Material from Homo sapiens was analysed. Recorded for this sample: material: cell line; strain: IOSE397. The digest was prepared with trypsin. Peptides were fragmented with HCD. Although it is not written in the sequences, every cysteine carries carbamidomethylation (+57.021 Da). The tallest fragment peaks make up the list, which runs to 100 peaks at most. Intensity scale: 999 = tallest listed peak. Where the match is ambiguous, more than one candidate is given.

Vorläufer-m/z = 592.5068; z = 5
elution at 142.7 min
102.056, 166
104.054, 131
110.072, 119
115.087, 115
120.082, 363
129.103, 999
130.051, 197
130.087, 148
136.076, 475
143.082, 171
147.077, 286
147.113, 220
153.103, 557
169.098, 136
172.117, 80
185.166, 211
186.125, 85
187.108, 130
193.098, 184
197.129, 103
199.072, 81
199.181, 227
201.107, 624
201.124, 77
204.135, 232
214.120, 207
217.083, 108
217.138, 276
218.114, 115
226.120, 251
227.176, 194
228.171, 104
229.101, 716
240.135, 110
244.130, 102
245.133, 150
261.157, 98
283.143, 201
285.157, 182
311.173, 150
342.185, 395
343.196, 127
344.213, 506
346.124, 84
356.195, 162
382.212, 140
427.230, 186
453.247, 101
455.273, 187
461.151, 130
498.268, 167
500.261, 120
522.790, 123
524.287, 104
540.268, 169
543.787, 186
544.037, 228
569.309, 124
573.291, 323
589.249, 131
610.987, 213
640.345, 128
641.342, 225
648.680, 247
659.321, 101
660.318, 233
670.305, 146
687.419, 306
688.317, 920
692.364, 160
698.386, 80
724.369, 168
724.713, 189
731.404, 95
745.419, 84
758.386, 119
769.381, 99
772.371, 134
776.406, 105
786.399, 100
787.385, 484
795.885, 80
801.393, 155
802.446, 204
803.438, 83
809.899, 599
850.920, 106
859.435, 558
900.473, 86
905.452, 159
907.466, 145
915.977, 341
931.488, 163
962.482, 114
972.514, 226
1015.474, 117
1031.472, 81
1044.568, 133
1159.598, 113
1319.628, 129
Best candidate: VKDTEDVPMILVGNKCDLEDERVVGK (high)
Modifications: only the fixed ones
Molecular formula: C125H212N34O44S2
Matched intensity: 63%
Backbone bonds with an ion: 19 of 25
Protein's organism: Homo sapiens
Precursor neutral mass: 2957.498 Da
Residues the ladder does not order: V1-K2, T4-E5, G13-N14, E21-V24
Assigned peaks: 102.056 = imm. E; 104.054 = imm. M; 129.103 = y1-H2O; 130.087 = y1-NH3; 147.113 = y1; 186.125 = y2-H2O; 187.108 = y2-NH3; 197.129 = internal-VP; 199.072 = internal-DT-H2O; 199.181 = internal-IL-CO; 201.107 = internal-PM-CO; 204.135 = y2; 217.083 = internal-DT; 217.138 = internal-MI-CO; 227.176 = internal-IL; 228.171 = b2; 229.101 = internal-PM; 244.130 = internal-KD; 245.133 = internal-MI; 342.185 = internal-PMI; 343.196 = b3; 344.213 = y6^2+; 346.124 = internal-DTE; 455.273 = internal-PMIL; 461.151 = internal-DTED; 522.790 = y9^2+; 540.268 = y14^3+; 573.291 = b5; 610.987 = y16^3+; 648.680 = y17^3+; 660.318 = y11^2+; 670.305 = b6-H2O; 687.419 = y6; 688.317 = b6; 692.364 = y18^3+; 724.369 = y12^2+; 724.713 = y19^3+; 769.381 = b7-H2O; 787.385 = b7; 801.393 = y14-NH3^2+; 802.446 = y7; 809.899 = y14^2+; 850.920 = y15-NH3^2+; 859.435 = y15^2+; 907.466 = y16-NH3^2+; 915.977 = y16^2+; 931.488 = y8; 972.514 = y17^2+; 1015.474 = b9; 1044.568 = y9; 1159.598 = y10; 1319.628 = y11